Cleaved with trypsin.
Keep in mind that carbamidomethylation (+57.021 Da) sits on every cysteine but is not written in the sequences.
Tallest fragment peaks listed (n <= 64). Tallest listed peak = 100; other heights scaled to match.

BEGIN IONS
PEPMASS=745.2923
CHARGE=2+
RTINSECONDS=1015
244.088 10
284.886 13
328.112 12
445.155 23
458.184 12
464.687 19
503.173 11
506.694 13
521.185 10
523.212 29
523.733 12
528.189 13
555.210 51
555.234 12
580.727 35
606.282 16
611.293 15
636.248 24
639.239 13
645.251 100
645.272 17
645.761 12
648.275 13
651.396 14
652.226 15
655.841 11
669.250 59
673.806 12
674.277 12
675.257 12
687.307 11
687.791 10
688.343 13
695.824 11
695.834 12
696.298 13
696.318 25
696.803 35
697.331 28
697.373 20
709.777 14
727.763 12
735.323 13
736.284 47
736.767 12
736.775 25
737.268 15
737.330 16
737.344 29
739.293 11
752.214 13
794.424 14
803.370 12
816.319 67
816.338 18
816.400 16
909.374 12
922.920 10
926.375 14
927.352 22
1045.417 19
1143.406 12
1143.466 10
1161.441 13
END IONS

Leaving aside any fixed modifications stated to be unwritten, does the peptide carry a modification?
Yes, modified as follows: phosphorylation on Y9.

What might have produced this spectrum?
AEEDTQFNY[Phospho]HR (prob. 99%)

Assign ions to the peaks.
y3 +Y[Phospho]HR at 555.210, y4 +N at 669.250, y5 +F at 816.319, y7 +TQ at 1045.417, y7^2+ at 523.212, y8^2+ +D at 580.727, y9^2+ +E at 645.251, y10^2+ +E at 709.777, b4 at 445.155, y4-NH3 at 652.226, y6-NH3 at 927.352, y8-NH3 at 1143.406, y9-H2O^2+ at 636.248, b5-H2O at 528.189, prec-H3PO4^2+ at 696.298, prec-H2O^2+ at 736.284, prec-NH3^2+ at 736.775

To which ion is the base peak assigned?
The annotation at m/z 645.251 is y9^2+, which stands for the last 9 residues (EDTQFNYHR), charge 2+.

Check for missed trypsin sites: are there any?
Zero missed sites.

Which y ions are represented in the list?
y3, y4, y5, y7, y8, y9 and y10.